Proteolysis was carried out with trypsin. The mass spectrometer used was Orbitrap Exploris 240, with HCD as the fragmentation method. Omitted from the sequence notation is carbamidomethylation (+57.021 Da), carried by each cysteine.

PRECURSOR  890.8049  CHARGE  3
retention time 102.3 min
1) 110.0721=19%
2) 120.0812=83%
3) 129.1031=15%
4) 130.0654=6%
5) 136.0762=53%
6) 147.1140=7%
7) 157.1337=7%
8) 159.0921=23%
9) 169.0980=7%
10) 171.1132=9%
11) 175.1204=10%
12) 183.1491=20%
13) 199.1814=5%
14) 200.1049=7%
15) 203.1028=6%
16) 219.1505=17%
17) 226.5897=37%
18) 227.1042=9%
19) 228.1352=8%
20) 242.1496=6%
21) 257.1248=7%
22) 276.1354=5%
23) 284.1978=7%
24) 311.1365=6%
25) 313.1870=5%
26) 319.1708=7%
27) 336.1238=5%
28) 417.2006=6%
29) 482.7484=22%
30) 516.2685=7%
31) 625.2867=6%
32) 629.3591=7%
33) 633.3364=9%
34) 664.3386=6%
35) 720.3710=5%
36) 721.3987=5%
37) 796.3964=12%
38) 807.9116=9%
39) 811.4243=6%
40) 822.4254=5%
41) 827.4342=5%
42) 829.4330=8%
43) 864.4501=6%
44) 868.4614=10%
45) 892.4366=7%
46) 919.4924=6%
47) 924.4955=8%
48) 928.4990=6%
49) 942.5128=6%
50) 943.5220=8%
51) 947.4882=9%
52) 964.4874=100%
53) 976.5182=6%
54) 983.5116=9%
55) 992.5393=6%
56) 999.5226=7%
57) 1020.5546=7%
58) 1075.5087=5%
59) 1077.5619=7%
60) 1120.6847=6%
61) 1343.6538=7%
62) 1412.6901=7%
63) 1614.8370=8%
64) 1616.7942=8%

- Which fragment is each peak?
  964.49,y9
120.08,F immonium
136.08,Y immonium
482.75,y9++
796.40,y7
175.12,y1
171.11,internal-LG
633.34,y6
924.50,b9-H2O
829.43,b8
629.36,b6
169.10,internal-PA
284.20,internal-VIA
1077.56,y10
516.27,b5
319.17,y3
811.42,b8-H2O
203.10,b2
942.51,b9
417.20,b4

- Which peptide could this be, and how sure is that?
  TTVDVIAELLGFNGYIPAYNTVSGR (confidence 99%)

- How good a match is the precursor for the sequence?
  That is an error of +8.5 ppm, since the calculated m/z is 890.7973.